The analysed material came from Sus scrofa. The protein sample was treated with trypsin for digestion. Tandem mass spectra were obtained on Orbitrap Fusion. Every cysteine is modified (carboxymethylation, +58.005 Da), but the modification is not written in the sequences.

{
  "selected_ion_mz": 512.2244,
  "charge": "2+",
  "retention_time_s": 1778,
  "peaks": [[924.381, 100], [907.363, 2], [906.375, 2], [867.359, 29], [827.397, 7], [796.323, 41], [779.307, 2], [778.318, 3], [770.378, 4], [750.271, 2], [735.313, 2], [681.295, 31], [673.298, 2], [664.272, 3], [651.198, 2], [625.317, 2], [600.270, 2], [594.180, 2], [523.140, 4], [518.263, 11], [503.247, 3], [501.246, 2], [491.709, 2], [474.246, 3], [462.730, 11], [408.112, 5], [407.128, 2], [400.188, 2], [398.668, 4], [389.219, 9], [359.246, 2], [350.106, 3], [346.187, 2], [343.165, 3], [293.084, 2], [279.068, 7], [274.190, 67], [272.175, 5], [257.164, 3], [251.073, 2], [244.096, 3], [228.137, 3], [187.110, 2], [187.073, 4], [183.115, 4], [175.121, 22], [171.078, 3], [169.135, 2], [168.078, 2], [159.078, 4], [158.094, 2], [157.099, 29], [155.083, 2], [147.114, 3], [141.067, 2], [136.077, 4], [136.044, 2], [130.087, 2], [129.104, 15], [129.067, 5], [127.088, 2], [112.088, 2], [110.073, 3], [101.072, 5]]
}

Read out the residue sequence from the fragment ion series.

Since the precursor at m/z 512.2244 has charge 2+, its neutral mass is 1022.434 Da.

Starting from water plus a proton (19.018), the y series reads from the C-terminus:
y1 175.121: +156.103 = R
y2 274.190: +99.069 = V
y3 389.219: +115.029 = D
y4 518.263: +129.044 = E
y5 681.295: +163.032 = M(+31.99)
y6 796.323: +115.028 = D
y7 867.359: +71.036 = A
y8 924.381: +57.022 = G
MH+ exceeds the last y ion by 99.06, corresponding to V

We read the b series from the N-terminus, starting from a proton (1.007):
b ion 157.099: +156.092 = tentatively R, or G + V, order unknown
b ion 228.137: +71.038 = A
b ion 343.165: +115.028 = D
b ion 750.271: +407.106 = an unassigned stretch
Gap between the last b ion and the whole peptide (MH+, less water): 255.16 = tentatively R + V, order unknown

The matched peptide reads VGADM(+31.99)EDVR and has a calculated mass of 1022.434 Da.

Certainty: probable
Peak labels: y(8) = 924.381, y(2) = 274.190, y(6) = 796.323, y(5) = 681.295, b(2) = 157.099, y(7) = 867.359, y(1) = 175.121, a(2) = 129.104, y(4) = 518.263, y(3) = 389.219, internal-DM(+31.99) = 279.068, internal-DM(+31.99)E = 408.112, internal-GA-CO = 101.072, internal-GA = 129.067, internal-AD-CO = 159.078, internal-AD = 187.073, internal-DM(+31.99)ED = 523.140, y(6)++ = 398.668, b(3) = 228.137, internal-GAD = 244.096, y(5)-NH3 = 664.272, y(6)-H2O = 778.318, internal-ADM(+31.99) = 350.106, y(2)-NH3 = 257.164, b(4) = 343.165, y(8)-NH3 = 907.363, internal-DM(+31.99)-CO = 251.073, y(1)-NH3 = 158.094, internal-M(+31.99)E = 293.084, internal-GADM(+31.99) = 407.128, b(7) = 750.271, y(8)-H2O = 906.375, Imm-R-NH3 = 112.088